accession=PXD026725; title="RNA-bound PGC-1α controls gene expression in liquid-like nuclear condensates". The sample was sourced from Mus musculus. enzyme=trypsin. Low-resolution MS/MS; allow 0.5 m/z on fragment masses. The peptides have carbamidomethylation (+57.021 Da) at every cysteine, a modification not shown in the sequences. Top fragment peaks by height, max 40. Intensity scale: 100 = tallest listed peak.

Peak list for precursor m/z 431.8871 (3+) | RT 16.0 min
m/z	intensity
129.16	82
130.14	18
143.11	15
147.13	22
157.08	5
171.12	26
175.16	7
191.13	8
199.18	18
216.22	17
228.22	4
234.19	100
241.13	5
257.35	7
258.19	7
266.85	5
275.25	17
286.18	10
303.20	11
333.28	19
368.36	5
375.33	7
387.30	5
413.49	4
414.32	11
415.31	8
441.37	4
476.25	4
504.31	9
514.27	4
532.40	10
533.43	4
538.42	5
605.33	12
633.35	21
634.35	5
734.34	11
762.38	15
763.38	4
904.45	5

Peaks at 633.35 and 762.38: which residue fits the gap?
Gap: 129.03 | Match: glutamate (E) | Residue mass: 129.04

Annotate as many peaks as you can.
147.13 [y(1) +K], 275.25 [y(2) +K], 216.22 [y(4)(2+) +GV], 532.40 [y(5) +T], 266.85 [y(5)(2+)], 538.42 [y(9)(2+)], 375.33 [b(3) +SMR], 504.31 [b(4) +E], 633.35 [b(5) +E], 762.38 [b(6) +E], 129.16 [y(1)-H2O], 257.35 [y(2)-H2O], 414.32 [y(4)-NH3], 191.13 [a(2)], 476.25 [a(4)], 605.33 [a(5)], 533.43 [y(5) M+1], 634.35 [b(5) M+1], 763.38 [b(6) M+1]

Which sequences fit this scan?
SMREEETGVKK, confident

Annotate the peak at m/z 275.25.
The peak at m/z 275.25 is the ion y(2), which here means the last 2 residues (KK), charge 1+.

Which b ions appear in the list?
b3, b4, b5 and b6.